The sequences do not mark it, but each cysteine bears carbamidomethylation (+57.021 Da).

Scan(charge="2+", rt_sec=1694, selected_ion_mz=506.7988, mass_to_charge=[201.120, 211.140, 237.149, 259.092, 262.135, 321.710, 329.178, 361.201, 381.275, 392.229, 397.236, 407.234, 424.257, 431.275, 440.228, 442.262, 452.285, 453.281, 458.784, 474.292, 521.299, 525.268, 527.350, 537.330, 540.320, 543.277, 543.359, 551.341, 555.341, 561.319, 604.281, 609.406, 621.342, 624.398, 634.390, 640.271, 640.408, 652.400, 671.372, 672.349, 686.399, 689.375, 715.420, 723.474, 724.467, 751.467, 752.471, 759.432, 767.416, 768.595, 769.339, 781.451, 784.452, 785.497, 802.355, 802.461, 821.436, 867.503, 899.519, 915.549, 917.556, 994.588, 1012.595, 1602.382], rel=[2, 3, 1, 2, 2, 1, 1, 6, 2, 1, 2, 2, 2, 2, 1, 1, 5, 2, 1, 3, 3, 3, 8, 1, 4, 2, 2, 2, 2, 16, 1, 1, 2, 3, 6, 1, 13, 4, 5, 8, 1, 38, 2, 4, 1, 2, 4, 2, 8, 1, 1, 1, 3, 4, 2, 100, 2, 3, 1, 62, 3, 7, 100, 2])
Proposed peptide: PLLQSLVDK (prob. 99%)
Formula: C46H81N11O14; Monoisotopic mass: 1011.5964 Da; Matched intensity: 77%; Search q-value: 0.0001; From protein: Sm protein F (PDIGIT_LOCUS1428, A0A9W4U3F9); Residues whose order the peaks leave open: D8-K9
Explained peaks: 201.120 is internal SL, 211.140 is b2, 262.135 is y2, 329.178 is internal LQS, 361.201 is y3, 442.262 is internal LLQS, 452.285 is b4, 474.292 is y4, 521.299 is b5-H2O, 561.319 is y5, 634.390 is b6-H2O, 652.400 is b6, 671.372 is y6-H2O, 672.349 is y6-NH3, 689.375 is y6, 723.474 is a7, 751.467 is b7, 784.452 is y7-H2O, 802.461 is y7, 915.549 is y8, 1012.595 is precursor

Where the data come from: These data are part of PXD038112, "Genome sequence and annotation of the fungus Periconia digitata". Derived from Periconia digitata. Recorded for this sample: strain: Y3 (CNCM I-4278); material: mycelium. The sample was digested using trypsin. The instrument was timsTOF Pro.